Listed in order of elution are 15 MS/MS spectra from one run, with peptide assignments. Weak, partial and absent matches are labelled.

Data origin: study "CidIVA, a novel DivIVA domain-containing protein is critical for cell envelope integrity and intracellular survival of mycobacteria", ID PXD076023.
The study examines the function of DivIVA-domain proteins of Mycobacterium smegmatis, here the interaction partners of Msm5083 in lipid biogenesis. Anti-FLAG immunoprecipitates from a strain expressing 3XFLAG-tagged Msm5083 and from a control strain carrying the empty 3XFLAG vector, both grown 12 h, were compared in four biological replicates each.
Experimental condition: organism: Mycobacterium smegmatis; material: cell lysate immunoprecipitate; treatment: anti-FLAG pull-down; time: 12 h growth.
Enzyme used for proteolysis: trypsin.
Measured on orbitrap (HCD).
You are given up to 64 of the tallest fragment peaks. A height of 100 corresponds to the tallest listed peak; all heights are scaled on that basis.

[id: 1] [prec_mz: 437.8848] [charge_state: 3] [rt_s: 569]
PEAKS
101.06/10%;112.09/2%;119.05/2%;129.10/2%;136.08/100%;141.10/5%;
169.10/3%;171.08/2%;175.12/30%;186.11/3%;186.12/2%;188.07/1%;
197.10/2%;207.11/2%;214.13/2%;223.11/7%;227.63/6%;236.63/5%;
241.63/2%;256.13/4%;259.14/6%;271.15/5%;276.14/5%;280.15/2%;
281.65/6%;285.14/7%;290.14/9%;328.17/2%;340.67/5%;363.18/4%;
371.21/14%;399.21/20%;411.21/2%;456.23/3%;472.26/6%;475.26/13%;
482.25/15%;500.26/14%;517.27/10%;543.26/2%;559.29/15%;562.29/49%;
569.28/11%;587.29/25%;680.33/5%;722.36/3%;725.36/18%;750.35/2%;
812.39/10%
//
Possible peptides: {"GRGGATSYSK(+57.02)DR": 0.75}
Interpreted peaks: 136.08 -> immonium Y, 562.29 -> y4, 175.12 -> y1, 587.29 -> b7, 399.21 -> b5, 725.36 -> y5, 559.29 -> a7, 482.25 -> b6-18, 500.26 -> b6, 371.21 -> a5, 475.26 -> y3, 812.39 -> y6, 290.14 -> y2, 285.14 -> b7-18(2+), 472.26 -> a6, 281.65 -> y4(2+), 363.18 -> y5(2+), 722.36 -> a8, 241.63 -> b6-18(2+), 214.13 -> b2, 197.10 -> b2-17, 750.35 -> b8, 112.09 -> immonium R-17, 328.17 -> b4

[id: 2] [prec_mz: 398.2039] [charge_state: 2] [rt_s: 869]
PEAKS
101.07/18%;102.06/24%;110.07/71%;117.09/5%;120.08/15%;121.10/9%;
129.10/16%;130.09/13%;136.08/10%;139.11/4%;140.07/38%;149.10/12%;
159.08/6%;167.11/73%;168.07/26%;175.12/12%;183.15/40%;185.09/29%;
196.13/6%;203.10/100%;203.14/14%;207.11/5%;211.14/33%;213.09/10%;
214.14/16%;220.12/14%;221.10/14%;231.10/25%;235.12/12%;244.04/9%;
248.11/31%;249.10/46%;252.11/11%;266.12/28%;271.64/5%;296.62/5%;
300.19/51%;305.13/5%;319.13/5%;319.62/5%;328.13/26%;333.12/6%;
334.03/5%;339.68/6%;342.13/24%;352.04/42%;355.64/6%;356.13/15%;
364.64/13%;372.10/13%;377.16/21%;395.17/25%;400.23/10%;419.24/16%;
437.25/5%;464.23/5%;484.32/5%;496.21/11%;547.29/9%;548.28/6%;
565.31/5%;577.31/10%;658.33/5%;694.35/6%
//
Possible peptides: {"TEQHPLA": 0.99}
Intensity explained: 37% | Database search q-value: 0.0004 | Termini: one end was not made by the enzyme | Residues whose order the peaks leave open: L6-A7
Interpreted peaks: 203.10 -> a2, 110.07 -> immonium H, 300.19 -> y3, 395.17 -> internal EQH, 231.10 -> b2, 342.13 -> b3-17, 102.06 -> immonium E, 377.16 -> internal EQH-18, 101.07 -> immonium Q, 419.24 -> y4-18, 203.14 -> y2, 496.21 -> b4, 213.09 -> b2-18, 548.28 -> y5-17, 694.35 -> y6, 437.25 -> y4, 565.31 -> y5

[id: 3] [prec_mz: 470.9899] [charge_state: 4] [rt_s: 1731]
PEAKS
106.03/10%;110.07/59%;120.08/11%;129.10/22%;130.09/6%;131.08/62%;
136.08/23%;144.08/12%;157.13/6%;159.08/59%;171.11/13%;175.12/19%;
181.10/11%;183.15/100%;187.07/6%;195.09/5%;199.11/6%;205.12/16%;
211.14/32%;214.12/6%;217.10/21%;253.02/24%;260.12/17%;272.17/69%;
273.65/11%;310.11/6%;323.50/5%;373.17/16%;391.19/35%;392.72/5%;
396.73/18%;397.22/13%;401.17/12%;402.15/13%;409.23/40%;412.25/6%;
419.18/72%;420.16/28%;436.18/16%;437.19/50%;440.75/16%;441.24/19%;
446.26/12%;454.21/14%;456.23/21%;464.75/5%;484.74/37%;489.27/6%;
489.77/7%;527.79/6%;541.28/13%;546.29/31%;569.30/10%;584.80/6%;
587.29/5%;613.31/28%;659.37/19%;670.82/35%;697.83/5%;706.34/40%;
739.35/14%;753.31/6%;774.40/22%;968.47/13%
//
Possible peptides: {"ASEPQRIEGASGEPPTPR picked at isotope +2": 0.35}
Interpreted peaks: 272.17 -> y2, 131.08 -> a2, 159.08 -> b2, 484.74 -> b9(2+), 456.23 -> b8(2+), 175.12 -> y1, 260.12 -> a3, 968.47 -> b9

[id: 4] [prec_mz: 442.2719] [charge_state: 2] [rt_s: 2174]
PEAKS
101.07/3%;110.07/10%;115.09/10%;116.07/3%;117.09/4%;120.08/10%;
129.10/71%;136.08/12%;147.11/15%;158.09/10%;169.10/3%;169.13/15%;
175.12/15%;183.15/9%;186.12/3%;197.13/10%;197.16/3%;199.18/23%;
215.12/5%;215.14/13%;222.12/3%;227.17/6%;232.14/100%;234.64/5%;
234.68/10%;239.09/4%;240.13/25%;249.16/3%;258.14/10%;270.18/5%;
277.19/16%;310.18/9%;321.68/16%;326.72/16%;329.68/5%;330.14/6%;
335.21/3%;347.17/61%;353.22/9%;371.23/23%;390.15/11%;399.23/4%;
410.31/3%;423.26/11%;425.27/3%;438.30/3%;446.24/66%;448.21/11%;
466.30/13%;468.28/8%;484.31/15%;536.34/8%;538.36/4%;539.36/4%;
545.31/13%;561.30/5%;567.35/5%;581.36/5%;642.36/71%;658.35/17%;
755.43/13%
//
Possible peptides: {"KLPVVDGR": 0.99}
Intensity explained: 45% | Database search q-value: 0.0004 | Termini: one end was not made by the enzyme | Residues whose order the peaks leave open: K1-L2
Interpreted peaks: 232.14 -> y2, 642.36 -> y6, 446.24 -> y4, 347.17 -> y3, 321.68 -> y6(2+), 169.13 -> internal PV-28, 175.12 -> y1, 545.31 -> y5, 197.13 -> internal PV, 158.09 -> y1-17, 330.14 -> y3-17, 215.12 -> y2-17, 410.31 -> a4, 438.30 -> b4

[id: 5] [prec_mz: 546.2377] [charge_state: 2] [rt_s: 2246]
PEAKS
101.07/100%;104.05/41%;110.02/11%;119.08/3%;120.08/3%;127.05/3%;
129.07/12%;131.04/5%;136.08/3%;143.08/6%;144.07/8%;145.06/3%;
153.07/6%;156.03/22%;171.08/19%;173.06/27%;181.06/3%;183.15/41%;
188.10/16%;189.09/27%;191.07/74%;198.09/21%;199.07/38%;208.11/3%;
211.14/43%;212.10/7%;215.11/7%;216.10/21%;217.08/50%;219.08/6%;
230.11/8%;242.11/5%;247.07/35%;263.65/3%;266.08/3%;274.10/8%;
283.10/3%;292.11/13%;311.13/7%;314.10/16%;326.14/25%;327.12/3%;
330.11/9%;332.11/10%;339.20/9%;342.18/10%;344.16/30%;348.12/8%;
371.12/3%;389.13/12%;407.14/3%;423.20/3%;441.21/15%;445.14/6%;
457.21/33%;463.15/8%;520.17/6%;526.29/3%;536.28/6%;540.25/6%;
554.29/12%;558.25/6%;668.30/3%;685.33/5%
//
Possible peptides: {"NTQPIMDTDG": 0.99}
Intensity explained: 61% | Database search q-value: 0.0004 | Termini: one end was not made by the enzyme | Residues whose order the peaks leave open: N1-T2, D9-G10
Interpreted peaks: 101.07 -> immonium Q, 191.07 -> y2, 104.05 -> immonium M, 199.07 -> b2-17, 457.21 -> internal PIMD, 344.16 -> b3, 173.06 -> y2-18, 326.14 -> b3-18, 216.10 -> b2, 198.09 -> b2-18, 188.10 -> a2, 314.10 -> internal DTD-18, 441.21 -> b4, 292.11 -> y3, 389.13 -> y4-18, 554.29 -> b5, 342.18 -> internal PIM, 332.11 -> internal DTD, 330.11 -> internal MDT-18, 339.20 -> internal QPI, 348.12 -> internal MDT, 274.10 -> y3-18, 463.15 -> internal MDTD, 536.28 -> b5-18, 520.17 -> y5-18, 685.33 -> b6, 327.12 -> b3-17, 668.30 -> b6-17, 407.14 -> y4, 526.29 -> a5, 423.20 -> b4-18

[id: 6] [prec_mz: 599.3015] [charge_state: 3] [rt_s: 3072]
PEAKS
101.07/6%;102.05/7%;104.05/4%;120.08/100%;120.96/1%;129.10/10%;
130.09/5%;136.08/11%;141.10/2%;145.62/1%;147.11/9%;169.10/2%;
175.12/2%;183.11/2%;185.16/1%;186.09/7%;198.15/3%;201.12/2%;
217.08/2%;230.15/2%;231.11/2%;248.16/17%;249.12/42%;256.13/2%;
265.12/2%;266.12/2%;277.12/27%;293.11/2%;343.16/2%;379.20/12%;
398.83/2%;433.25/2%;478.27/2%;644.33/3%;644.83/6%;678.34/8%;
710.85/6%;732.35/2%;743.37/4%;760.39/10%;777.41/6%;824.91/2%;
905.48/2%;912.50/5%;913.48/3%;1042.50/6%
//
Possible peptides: {"FEVDQSK(+57.02)QVAEVMTK": 0.70}
Interpreted peaks: 120.08 -> immonium F, 249.12 -> a2, 277.12 -> b2, 248.16 -> y2, 379.20 -> y3, 129.10 -> y1-18, 760.39 -> y13(2+), 147.11 -> y1, 678.34 -> y6, 102.05 -> immonium E, 777.41 -> y7, 644.83 -> y11-17(2+), 101.07 -> immonium Q, 710.85 -> y12(2+), 130.09 -> y1-17, 104.05 -> immonium M, 905.48 -> y8, 230.15 -> y2-18, 478.27 -> y4, 343.16 -> internal VDQ, 824.91 -> y14(2+)

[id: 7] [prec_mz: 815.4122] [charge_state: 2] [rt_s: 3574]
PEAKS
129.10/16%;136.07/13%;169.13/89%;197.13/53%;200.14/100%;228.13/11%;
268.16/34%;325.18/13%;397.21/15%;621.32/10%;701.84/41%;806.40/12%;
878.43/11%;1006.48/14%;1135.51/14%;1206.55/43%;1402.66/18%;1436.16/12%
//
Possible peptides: {"NLPVAEQ(+0.98)AGQVEM(+15.99)VK": 0.50, "NLPVAEQAGQ(+0.98)VEM(+15.99)VK": 0.35}
Interpreted peaks (first sequence): 200.14 -> a2, 169.13 -> internal PV-28, 197.13 -> internal PV, 1206.55 -> y11, 701.84 -> y13(2+), 268.16 -> internal PVA, 1402.66 -> y13, 129.10 -> y1-18, 397.21 -> internal PVAE, 1006.48 -> y9, 1135.51 -> y10, 325.18 -> b3, 806.40 -> y7, 228.13 -> b2, 621.32 -> y5

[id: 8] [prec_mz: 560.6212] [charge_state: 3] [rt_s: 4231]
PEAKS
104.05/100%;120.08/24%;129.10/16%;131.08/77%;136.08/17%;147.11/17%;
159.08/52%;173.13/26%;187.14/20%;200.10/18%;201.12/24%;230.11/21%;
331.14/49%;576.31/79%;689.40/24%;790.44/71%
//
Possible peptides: {"SAAQTNSMVTLGC(+57.02)LVK": 0.90}
Intensity explained: 90% | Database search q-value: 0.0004 | Termini: one end was not made by the enzyme | Residues whose order the peaks leave open: S1-A2, Q4-V9, G12-V15
Interpreted peaks: 104.05 -> immonium M, 576.31 -> y5, 131.08 -> a2, 790.44 -> y7, 159.08 -> b2, 331.14 -> internal LGC(+57.02), 173.13 -> internal VT-28, 689.40 -> y6, 201.12 -> internal VT, 230.11 -> b3, 200.10 -> internal AQ, 147.11 -> y1, 129.10 -> y1-18

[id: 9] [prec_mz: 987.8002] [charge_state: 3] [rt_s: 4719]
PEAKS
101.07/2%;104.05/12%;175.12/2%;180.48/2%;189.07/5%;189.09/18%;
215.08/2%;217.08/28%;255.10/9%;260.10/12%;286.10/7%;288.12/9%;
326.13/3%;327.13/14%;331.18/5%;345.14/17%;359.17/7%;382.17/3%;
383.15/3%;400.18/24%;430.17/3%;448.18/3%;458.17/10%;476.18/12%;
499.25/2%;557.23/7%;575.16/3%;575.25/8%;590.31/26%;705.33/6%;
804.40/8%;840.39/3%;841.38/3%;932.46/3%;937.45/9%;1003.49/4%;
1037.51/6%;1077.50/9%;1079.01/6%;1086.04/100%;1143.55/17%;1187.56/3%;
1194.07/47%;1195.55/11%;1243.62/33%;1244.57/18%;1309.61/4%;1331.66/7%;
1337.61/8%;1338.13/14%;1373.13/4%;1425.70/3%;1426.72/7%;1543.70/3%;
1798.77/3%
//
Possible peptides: {"SEAGMVTDPVTC(+57.02)R(+14.02)PDNTLAQVDALC(+57.02)AR": 0.55, "SEAGMVTDPVTC(+57.02)RPD(+14.02)NTLAQVDALC(+57.02)AR": 0.30}
Interpreted peaks (first sequence): 1086.04 -> y19(2+), 1194.07 -> y21(2+), 1243.62 -> y22(2+), 217.08 -> b2, 590.31 -> y5, 189.09 -> a2, 345.14 -> b4, 1143.55 -> y20(2+), 327.13 -> b4-18, 476.18 -> b5, 104.05 -> immonium M, 260.10 -> internal AGM, 458.17 -> b5-18, 288.12 -> b3, 937.45 -> y16(2+), 804.40 -> y7, 575.25 -> b6, 557.23 -> b6-18, 1331.66 -> y12, 359.17 -> internal AGMV, 705.33 -> y6, 1037.51 -> y18(2+), 189.07 -> internal GM, 1003.49 -> y9, 448.18 -> a5, 932.46 -> y8, 175.12 -> y1, 101.07 -> immonium Q

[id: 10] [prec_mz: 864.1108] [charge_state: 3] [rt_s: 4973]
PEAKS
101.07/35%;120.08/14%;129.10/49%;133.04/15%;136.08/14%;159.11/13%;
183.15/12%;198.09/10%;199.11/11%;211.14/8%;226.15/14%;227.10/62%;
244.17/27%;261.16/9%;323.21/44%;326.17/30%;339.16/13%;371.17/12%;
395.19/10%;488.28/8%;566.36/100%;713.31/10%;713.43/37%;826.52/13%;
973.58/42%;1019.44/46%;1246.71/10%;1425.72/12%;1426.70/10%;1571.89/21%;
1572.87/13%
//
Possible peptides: {"C(+57.02)KPC(+57.02)IC(+57.02)TVPEVSSVFIFPPKPK": 0.90}
Intensity explained: 73% | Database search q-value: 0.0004 | Termini: one end was not made by the enzyme | Residues whose order the peaks leave open: C1-V8, P9-V11, S12-V14, P18-K20, P21-K22
Interpreted peaks: 566.36 -> y5, 227.10 -> internal PE, 129.10 -> y1-18, 1019.44 -> b8, 323.21 -> internal PPK, 973.58 -> y8, 713.43 -> y6, 326.17 -> internal VPE, 244.17 -> y2, 133.04 -> a1, 120.08 -> immonium F, 226.15 -> y2-18, 826.52 -> y7, 371.17 -> internal PC(+57.02)I, 199.11 -> internal PE-28, 1246.71 -> y11

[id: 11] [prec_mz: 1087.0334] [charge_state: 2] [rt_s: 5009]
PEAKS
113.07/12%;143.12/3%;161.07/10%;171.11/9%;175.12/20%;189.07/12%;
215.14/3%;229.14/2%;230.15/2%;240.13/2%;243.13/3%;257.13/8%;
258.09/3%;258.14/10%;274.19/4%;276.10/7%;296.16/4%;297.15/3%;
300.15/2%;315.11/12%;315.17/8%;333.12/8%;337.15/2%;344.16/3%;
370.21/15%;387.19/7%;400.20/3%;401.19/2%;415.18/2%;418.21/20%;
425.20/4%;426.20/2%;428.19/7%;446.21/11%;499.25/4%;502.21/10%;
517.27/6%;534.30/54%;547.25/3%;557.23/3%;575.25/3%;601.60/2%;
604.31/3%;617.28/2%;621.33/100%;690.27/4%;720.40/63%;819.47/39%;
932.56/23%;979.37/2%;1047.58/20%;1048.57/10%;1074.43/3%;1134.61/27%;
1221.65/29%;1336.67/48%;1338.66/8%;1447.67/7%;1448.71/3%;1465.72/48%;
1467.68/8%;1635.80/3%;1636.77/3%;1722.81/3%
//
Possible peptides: {"SRGM(+15.99)SGLEDSSDLVVSPYVR picked at isotope +3": 0.99}
Intensity explained: 68% | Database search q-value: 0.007 | Residues whose order the peaks leave open: S1-L7, P17-Y18
Interpreted peaks: 621.33 -> y5, 720.40 -> y6, 534.30 -> y4, 1336.67 -> y12, 1465.72 -> y13, 819.47 -> y7, 1221.65 -> y11, 1134.61 -> y10, 932.56 -> y8, 175.12 -> y1, 1047.58 -> y9, 258.14 -> internal SGL, 171.11 -> internal GL, 387.19 -> internal SGLE, 517.27 -> y4-17, 274.19 -> y2, 215.14 -> internal LE-28, 604.31 -> y5-17, 143.12 -> internal GL-28, 243.13 -> internal LE, 300.15 -> internal GLE, 240.13 -> internal SGL-18, 415.18 -> internal GLED

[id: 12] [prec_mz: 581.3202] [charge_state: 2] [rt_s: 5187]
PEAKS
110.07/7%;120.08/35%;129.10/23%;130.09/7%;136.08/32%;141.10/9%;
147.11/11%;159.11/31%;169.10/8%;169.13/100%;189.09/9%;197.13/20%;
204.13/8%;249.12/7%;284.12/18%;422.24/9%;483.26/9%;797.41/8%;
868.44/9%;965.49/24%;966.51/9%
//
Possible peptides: {"PVPADLFAFGK": 0.99}
Intensity explained: 76% | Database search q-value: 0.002 | Termini: one end was not made by the enzyme | Residues whose order the peaks leave open: P1-V2, D5-F7, A8-F9
Interpreted peaks: 169.13 -> a2, 120.08 -> immonium F, 965.49 -> y9, 129.10 -> y1-18, 197.13 -> b2, 284.12 -> internal PAD, 147.11 -> y1, 868.44 -> y8, 483.26 -> y9(2+), 422.24 -> y4, 141.10 -> internal PA-28, 797.41 -> y7, 169.10 -> internal PA, 204.13 -> y2, 130.09 -> y1-17

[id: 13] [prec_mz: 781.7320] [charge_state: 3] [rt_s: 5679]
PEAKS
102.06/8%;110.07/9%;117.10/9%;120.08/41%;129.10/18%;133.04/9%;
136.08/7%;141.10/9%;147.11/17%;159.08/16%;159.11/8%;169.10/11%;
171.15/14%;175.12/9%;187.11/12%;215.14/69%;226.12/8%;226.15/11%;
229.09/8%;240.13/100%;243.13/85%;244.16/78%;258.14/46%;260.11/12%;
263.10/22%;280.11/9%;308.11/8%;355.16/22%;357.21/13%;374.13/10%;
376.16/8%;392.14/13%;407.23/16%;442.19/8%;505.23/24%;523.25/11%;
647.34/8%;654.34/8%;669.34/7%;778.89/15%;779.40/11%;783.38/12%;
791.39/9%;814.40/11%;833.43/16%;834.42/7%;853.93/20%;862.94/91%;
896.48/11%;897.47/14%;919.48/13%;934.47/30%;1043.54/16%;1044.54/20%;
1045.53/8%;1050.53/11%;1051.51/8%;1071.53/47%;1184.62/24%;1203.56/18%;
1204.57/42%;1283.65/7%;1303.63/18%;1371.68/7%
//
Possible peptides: {"LEFDLPAGESVLHTWNSTVAR picked at isotope +1": 0.99}
Intensity explained: 51% | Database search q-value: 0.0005 | Residues whose order the peaks leave open: L1-E2, F3-D4, G8-V11, N16-A20
Interpreted peaks: 862.94 -> y16(2+), 243.13 -> b2, 215.14 -> a2, 1071.53 -> y9, 120.08 -> immonium F, 934.47 -> y8, 1184.62 -> y10, 505.23 -> b4, 355.16 -> internal PAGE, 263.10 -> internal FD, 853.93 -> y16-18(2+), 833.43 -> y7, 778.89 -> y14(2+), 392.14 -> internal EFD, 919.48 -> y17(2+), 187.11 -> internal SV, 169.10 -> internal PA, 1050.53 -> y19(2+), 814.40 -> y15(2+), 374.13 -> internal EFD-18, 110.07 -> immonium H, 141.10 -> internal PA-28, 175.12 -> y1, 102.06 -> immonium E, 442.19 -> internal PAGES, 159.11 -> internal SV-28, 226.12 -> internal PAG, 647.34 -> y6

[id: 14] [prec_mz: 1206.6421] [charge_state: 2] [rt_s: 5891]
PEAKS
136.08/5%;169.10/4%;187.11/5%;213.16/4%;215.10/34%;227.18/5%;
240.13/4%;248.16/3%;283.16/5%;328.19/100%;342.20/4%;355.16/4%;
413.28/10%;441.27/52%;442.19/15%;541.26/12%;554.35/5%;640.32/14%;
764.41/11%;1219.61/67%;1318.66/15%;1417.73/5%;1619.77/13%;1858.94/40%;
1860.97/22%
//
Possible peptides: {"DVLLLPAASDVVPATADTSSQLTK": 0.90}
Intensity explained: 86% | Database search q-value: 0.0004 | Termini: one end was not made by the enzyme | Residues whose order the peaks leave open: D1-V2, P6-D10, P13-D17, T18-L22, T23-K24
Interpreted peaks: 328.19 -> b3, 1219.61 -> y12, 441.27 -> b4, 1858.94 -> y19, 215.10 -> b2, 442.19 -> internal PAASD, 1318.66 -> y13, 541.26 -> internal PAASDV, 764.41 -> y7, 413.28 -> a4, 187.11 -> a2, 554.35 -> b5, 227.18 -> internal LL, 1417.73 -> y14, 169.10 -> internal PA, 213.16 -> internal VL, 240.13 -> internal PAA, 248.16 -> y2

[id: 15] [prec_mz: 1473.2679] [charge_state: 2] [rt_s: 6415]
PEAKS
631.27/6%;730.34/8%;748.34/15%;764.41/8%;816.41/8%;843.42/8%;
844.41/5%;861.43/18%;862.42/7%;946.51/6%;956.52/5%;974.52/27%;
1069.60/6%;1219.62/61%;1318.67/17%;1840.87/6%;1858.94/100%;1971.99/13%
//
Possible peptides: {"GLTFDDVLLLPAASDVVPATADTSSQLTK": 0.90}
Intensity explained: 92% | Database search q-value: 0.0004 | Termini: one end was not made by the enzyme | Residues whose order the peaks leave open: G1-V7, P11-V16, P18-D22, T23-K29
Interpreted peaks: 1858.94 -> y19, 1219.62 -> y12, 974.52 -> b9, 861.43 -> b8, 1318.67 -> y13, 748.34 -> b7, 1971.99 -> y20, 843.42 -> b8-18, 730.34 -> b7-18, 764.41 -> y7, 862.42 -> y8-17, 1069.60 -> b10-18, 631.27 -> b6-18, 956.52 -> b9-18